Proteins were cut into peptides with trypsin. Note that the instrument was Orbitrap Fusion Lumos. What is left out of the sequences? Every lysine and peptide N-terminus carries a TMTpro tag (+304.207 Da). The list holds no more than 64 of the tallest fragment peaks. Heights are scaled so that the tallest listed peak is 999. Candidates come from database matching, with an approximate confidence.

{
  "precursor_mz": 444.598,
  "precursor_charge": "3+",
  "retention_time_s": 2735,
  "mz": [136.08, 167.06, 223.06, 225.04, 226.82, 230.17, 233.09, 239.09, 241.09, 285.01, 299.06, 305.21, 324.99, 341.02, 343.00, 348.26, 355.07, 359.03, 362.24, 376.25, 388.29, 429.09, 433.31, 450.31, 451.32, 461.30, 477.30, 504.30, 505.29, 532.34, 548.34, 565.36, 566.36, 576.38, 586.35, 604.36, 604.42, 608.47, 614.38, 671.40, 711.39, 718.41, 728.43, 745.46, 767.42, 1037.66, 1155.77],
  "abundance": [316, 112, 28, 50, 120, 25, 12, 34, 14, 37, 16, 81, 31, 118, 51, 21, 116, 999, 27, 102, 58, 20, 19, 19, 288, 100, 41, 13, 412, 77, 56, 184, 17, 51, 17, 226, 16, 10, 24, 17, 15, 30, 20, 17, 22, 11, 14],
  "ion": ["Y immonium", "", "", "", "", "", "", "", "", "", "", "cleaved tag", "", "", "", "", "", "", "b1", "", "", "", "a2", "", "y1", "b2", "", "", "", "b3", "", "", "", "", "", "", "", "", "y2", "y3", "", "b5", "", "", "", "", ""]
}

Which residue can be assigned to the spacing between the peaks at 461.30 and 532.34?
The gap is 71.04, which matches alanine (A), residue mass 71.04.

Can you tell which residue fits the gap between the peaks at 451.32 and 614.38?
Gap 163.06: tyrosine (Y), residue mass 163.06.

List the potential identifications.
GVAEGYK (confidence 0.99)

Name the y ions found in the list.
y1, y2 and y3.